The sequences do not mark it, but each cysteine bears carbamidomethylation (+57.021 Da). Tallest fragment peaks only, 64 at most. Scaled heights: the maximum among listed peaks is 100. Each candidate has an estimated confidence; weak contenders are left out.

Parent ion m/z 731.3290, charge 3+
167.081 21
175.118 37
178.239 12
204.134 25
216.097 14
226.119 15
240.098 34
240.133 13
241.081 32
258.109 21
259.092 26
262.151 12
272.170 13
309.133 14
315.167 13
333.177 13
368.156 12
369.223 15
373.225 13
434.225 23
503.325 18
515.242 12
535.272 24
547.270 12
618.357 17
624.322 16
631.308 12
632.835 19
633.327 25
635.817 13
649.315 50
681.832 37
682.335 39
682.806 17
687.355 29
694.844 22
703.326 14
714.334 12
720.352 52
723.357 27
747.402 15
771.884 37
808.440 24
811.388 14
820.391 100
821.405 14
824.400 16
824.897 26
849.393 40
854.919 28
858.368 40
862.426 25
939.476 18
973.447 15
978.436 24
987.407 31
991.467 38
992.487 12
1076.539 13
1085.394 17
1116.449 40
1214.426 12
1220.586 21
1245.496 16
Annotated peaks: 175.12: y1 +R, 272.17: y2 +P, 624.32: y5 +SHQ, 808.44: y7 +AI, 939.48: y8 +M, 1076.54: y9 +H, 1220.59: y11 +GS, 694.84: y13^2+ +PA, 723.36: y14^2+ +G, 771.88: y15^2+ +P, 258.11: b2 +EQ, 1116.45: b11, 854.92: y17-H3PO4^2+, 240.10: b2-H2O, 241.08: b2-NH3, 368.16: b3-H2O, 216.10: AGS internal, 226.12: GPA internal
Proposed sequence: EQQPS(+79.97)PGPAGSHMAISHQPR, probability 0.99
Molecular formula: C88H139N30O32PS; Calculated monoisotopic mass: 2190.9630 Da; Precursor mass error: +1.0 ppm; Share of listed intensity explained: 29%; Backbone bonds with an ion: 11 of 19; Observed mass: 2190.965 Da

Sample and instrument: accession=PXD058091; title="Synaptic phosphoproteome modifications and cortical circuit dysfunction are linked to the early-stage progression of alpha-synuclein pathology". Species: Mus musculus. Mice were injected in the cortex or striatum with mouse alpha-synuclein preformed fibrils (PFFs) or monomeric alpha-synuclein as control to model early synucleinopathy. Phosphoproteomics of sensorimotor cortex homogenates 3 months post-injection compares PFF- versus monomer-injected animals for each injection site. Recorded for this sample: strain: C57; material: sensorimotor cortex homogenate; treatment: alpha-synuclein preformed fibrils; time: 3 months post-injection; extract: phosphopeptide enrichment (PolyMAC). Enzyme used for proteolysis: trypsin. MS/MS on Orbitrap Fusion Lumos, fragmentation by HCD.